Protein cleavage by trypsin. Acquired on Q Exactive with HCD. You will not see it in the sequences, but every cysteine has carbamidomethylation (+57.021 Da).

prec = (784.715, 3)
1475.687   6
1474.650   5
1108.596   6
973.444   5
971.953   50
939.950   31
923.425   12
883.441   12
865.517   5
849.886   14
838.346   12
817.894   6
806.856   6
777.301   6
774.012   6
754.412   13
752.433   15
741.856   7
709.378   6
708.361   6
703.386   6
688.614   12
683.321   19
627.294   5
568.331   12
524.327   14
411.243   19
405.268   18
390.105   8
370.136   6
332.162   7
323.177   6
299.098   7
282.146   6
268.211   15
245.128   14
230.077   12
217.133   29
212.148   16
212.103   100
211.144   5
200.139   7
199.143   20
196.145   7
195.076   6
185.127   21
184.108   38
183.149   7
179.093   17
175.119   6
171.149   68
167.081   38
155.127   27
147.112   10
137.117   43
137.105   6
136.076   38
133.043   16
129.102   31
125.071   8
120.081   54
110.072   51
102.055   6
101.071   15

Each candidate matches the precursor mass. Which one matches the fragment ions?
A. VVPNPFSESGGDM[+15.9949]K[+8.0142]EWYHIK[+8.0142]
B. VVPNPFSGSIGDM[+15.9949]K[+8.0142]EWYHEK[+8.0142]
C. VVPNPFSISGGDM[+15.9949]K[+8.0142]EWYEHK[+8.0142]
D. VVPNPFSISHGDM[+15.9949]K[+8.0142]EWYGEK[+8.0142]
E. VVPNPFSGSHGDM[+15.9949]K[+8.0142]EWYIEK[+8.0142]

A, VVPNPFSESGGDM[+15.9949]K[+8.0142]EWYHIK[+8.0142]. Ion types: b and y; matched: 11 for A, 5 for B, 5 for C, 5 for D and 5 for E.

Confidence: 99%
Identified fragments: immonium E (102.055), immonium H (110.072), immonium F (120.081), immonium Y (136.076), y(1)-H2O (137.117), y(1) (155.127), a(2) (171.149), b(2) (199.143), internal-GGD (230.077), y(2) (268.211), internal-PFS (332.162), y(3) (405.268), y(4) (568.331), y(12)++ (741.856), y(5) (754.412), y(14)-CH4SO++ (817.894), y(14)++ (849.886), y(6) (883.441), y(15)++ (923.425), y(16)-CH4SO++ (939.950), y(16)++ (971.953)